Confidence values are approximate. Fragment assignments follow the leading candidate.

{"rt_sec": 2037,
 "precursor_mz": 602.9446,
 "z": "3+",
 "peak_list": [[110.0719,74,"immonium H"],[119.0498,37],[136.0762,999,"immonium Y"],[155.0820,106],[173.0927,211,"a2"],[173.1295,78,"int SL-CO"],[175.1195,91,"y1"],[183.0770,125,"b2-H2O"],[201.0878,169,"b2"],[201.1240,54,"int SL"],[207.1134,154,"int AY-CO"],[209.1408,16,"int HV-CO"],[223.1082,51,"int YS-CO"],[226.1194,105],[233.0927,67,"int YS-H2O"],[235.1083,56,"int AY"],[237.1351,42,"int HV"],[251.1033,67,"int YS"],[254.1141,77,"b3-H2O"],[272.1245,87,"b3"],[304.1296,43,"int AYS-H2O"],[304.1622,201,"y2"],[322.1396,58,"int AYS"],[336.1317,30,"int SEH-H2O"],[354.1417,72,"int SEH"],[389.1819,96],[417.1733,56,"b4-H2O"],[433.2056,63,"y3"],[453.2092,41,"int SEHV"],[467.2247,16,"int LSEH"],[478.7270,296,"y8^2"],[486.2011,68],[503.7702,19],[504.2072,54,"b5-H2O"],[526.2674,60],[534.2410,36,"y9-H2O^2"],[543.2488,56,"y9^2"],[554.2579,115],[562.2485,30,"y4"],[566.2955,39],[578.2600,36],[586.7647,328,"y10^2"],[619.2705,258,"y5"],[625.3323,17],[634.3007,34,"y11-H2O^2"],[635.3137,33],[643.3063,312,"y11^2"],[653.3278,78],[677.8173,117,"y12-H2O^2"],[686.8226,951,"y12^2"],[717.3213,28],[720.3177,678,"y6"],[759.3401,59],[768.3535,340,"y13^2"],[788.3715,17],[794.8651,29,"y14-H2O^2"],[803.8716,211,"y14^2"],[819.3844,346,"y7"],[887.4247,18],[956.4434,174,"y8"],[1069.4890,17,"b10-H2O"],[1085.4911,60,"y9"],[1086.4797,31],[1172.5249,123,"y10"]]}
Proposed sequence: EAAYSLSEHVTGEEER
Confidence: 0.99
PTMs: none
Elemental formula: C75H115N21O31
Calculated monoisotopic mass: 1805.8068 Da
Precursor error: +2.9 ppm
Backbone bonds with an ion: 14 of 15
Organism: Homo sapiens
Precursor neutral mass: 1805.812 Da
Residues the ladder does not order: E1-A2

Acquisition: Origin (species): Homo sapiens. Spectra were acquired by HCD fragmentation.